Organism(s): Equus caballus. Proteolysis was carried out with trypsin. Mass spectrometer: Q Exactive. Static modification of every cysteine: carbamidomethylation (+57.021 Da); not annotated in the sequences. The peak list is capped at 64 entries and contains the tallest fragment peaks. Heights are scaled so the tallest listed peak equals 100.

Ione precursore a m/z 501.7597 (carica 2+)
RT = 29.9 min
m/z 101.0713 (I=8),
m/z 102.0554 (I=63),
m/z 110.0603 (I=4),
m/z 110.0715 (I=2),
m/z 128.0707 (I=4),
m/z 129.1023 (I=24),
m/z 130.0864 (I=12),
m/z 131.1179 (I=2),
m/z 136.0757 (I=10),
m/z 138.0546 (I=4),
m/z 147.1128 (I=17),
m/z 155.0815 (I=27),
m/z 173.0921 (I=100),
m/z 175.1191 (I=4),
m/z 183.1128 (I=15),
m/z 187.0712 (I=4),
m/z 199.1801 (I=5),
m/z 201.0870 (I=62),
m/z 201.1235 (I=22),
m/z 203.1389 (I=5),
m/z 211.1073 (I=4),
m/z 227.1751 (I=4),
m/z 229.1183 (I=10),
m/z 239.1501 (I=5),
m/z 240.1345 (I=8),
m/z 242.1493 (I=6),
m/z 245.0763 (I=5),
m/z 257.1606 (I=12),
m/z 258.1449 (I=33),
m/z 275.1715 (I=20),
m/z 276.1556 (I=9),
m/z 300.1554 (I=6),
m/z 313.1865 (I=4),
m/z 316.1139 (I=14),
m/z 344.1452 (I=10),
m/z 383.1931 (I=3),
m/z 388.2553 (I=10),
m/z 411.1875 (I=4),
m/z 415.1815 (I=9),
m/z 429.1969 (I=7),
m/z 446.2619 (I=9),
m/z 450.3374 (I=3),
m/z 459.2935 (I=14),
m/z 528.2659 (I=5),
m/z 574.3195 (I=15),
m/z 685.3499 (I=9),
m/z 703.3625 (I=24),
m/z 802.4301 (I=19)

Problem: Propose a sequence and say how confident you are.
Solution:
1. EAVEIANEK - 99%

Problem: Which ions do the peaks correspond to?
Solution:
102.0554: a1
129.1023: y1-H2O
130.0864: y1-NH3
147.1128: y1
173.0921: a2
201.0870: b2
201.1235: int. VE-CO
211.1073: int. VE-H2O
229.1183: int. VE
258.1449: y2-H2O
276.1556: y2
300.1554: b3
411.1875: b4-H2O
429.1969: b4
574.3195: y5
685.3499: y6-H2O
703.3625: y6
802.4301: y7